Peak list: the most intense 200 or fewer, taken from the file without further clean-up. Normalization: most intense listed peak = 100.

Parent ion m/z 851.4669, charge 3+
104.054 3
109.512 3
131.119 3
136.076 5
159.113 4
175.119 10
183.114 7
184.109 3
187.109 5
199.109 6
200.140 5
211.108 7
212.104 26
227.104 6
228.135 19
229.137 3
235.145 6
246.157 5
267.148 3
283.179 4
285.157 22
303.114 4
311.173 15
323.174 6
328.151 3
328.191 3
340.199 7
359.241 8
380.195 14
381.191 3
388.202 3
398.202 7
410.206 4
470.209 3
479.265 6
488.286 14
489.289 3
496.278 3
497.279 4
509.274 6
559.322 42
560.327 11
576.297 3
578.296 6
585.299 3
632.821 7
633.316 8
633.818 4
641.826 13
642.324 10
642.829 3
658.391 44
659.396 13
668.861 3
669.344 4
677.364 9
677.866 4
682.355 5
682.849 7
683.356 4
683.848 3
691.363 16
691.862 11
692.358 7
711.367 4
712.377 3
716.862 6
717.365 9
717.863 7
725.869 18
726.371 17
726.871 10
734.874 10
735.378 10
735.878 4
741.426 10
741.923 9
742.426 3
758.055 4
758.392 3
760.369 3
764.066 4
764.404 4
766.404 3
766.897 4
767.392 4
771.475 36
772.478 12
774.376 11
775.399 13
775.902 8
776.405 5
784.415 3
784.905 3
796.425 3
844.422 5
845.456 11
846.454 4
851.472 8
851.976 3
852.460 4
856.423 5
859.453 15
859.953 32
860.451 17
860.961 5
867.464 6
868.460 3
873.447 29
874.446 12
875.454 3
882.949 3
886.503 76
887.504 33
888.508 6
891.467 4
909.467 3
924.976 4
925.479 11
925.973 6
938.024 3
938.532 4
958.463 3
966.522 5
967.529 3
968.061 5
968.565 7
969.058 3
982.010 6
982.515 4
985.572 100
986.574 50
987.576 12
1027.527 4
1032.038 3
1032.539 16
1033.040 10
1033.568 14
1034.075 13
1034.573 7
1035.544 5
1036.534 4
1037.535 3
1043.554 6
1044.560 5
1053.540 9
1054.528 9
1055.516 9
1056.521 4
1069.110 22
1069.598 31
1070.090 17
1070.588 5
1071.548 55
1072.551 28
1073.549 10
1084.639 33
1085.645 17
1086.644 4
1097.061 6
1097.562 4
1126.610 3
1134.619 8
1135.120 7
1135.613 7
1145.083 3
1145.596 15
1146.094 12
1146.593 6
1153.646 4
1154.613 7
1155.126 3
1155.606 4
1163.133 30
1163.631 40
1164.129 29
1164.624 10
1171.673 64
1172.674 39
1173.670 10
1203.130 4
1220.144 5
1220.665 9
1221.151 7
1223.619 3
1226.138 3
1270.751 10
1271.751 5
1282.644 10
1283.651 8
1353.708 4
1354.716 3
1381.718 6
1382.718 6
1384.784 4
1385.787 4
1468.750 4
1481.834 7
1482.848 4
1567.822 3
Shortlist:
1. LNGMAMRVPTPNVSVVDLVAELAR | firm, 99%
Mods: none | Formula: C110H190N32O33S2 | Precursor mass error: +6.8 ppm | Share of listed intensity explained: 72% | Backbone bonds with an ion: 20 of 23 | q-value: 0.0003 | Residues the ladder does not order: M4-M6, P9-T10
Explained peaks: 104.054 immonium M | 159.113 int(VS-CO) | 175.119 y1 | 184.109 int(PN-CO) | 187.109 int(VS) | 199.109 int(PT) | 200.140 a2 | 211.108 b2-NH3 | 212.104 int(PN) | 228.135 b2 | 229.137 b2 13C | 246.157 y2 | 267.148 b3-H2O | 285.157 b3 | 303.114 int(NGM) | 311.173 int(PNV) | 359.241 y3 | 398.202 int(PNVS) | 410.206 int(PTPN) | 470.209 b5-NH3 | 488.286 y4 | 489.289 y4 13C | 509.274 int(PTPNV) | 559.322 y5 | 560.327 y5 13C | 632.821 b12-H2O^2+ | 633.316 b12-NH3^2+ | 633.818 b12-NH3^2+ 13C | 641.826 b12^2+ | 642.324 b12^2+ 13C | 642.829 b12^2+ 13C2 | 658.391 y6 | 659.396 y6 13C | 682.355 b13-H2O^2+ | 682.849 b13-NH3^2+ | 683.356 b13-NH3^2+ 13C | 691.363 b13^2+ | 691.862 b13^2+ 13C | 692.358 b13^2+ 13C2 | 725.869 b14-H2O^2+ | 726.371 b14-H2O^2+ 13C | 726.871 b14-H2O^2+ 13C2 | 734.874 b14^2+ | 735.378 b14^2+ 13C | 735.878 b14^2+ 13C2 | 741.426 y14^2+ | 741.923 y14^2+ 13C | 742.426 y14^2+ 13C2 | 771.475 y7 | 772.478 y7 13C | 774.376 b7 | 775.399 b15-H2O^2+ | 775.902 b15-H2O^2+ 13C | 776.405 b15-H2O^2+ 13C2 | 784.415 b15^2+ | 845.456 parent-H2O^3+ | 856.423 b8-NH3 | 873.447 b8 | 874.446 b8 13C | 875.454 b8 13C2 | 882.949 b17-NH3^2+ | 886.503 y8 | 887.504 y8 13C | 888.508 y8 13C2 | 891.467 b17^2+ | 968.061 y18^2+ | 968.565 y18^2+ 13C | 969.058 y18^2+ 13C2 | 985.572 y9 | 986.574 y9 13C | 987.576 y9 13C2 | 1043.554 a10 | 1044.560 a10 13C | 1053.540 b10-H2O | 1054.528 b10-NH3 | 1071.548 b10 | 1072.551 b10 13C | 1073.549 b10 13C2 | 1084.639 y10 | 1085.645 y10 13C | 1086.644 y10 13C2 | 1134.619 y21^2+ | 1135.120 y21^2+ 13C | 1135.613 y21^2+ 13C2 | 1145.596 b22-NH3^2+ | 1146.094 b22-NH3^2+ 13C | 1146.593 b22-NH3^2+ 13C2 | 1154.613 y22-NH3^2+ | 1163.133 y22^2+ | 1163.631 y22^2+ 13C | 1164.129 y22^2+ 13C2 | 1164.624 y22^2+ 13C3 | 1171.673 y11 | 1172.674 y11 13C | 1173.670 y11 13C2 | 1220.144 y23^2+ | 1270.751 y12 | 1271.751 y12 13C | 1282.644 b12 | 1283.651 b12 13C | 1381.718 b13 | 1382.718 b13 13C | 1384.784 y13 | 1385.787 y13 13C | 1468.750 b14 | 1481.834 y14 | 1482.848 y14 13C | 1567.822 b15

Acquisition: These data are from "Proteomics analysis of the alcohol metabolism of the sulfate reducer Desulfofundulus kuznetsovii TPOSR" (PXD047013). Sampled organism(s): Desulfofundulus sp. TPOSR. Recorded for this sample: strain: TPOSR (DSM 110707); genome: GCF_011393055.1; material: cells; treatment: lactate (20 mM) as electron donor; time: mid-exponential phase. The proteins had been digested by trypsin. Data were collected with HCD fragmentation on Orbitrap Exploris 480.